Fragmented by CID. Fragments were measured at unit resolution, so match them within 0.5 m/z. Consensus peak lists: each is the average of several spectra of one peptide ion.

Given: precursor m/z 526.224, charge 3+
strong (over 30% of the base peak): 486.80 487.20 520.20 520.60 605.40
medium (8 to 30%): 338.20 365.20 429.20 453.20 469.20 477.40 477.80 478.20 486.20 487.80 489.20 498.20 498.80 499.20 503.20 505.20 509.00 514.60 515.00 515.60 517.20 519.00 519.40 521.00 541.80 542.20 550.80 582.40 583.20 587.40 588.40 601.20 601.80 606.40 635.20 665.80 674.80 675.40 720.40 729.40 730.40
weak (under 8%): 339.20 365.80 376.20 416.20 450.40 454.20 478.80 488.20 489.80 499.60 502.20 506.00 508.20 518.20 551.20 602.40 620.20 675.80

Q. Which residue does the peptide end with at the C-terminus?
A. Arginine (R).

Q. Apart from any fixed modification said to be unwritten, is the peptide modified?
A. Yes, it carries oxidation on M8.

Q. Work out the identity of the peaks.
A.
338.20 y2+
376.20 b3+
453.20 y3+
477.40 b4+
486.80 y7++
520.60 p-H2O+++
550.80 y8++
582.40 y4+
587.40 b5-H2O+
605.40 b5+
606.40 b5+ iso1
720.40 b6+
729.40 y5+
730.40 y5+ iso1

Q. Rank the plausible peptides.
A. LDFTQDQM(ox)EDYR (0.99)

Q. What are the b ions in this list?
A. b3, b4, b5 and b6.

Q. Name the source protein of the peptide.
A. Myosin, light chain 1, alkali; skeletal, fast (myl1, Q6P0G6), residues 41 to 52.

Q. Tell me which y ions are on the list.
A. y2, y3, y4, y5, y7 and y8.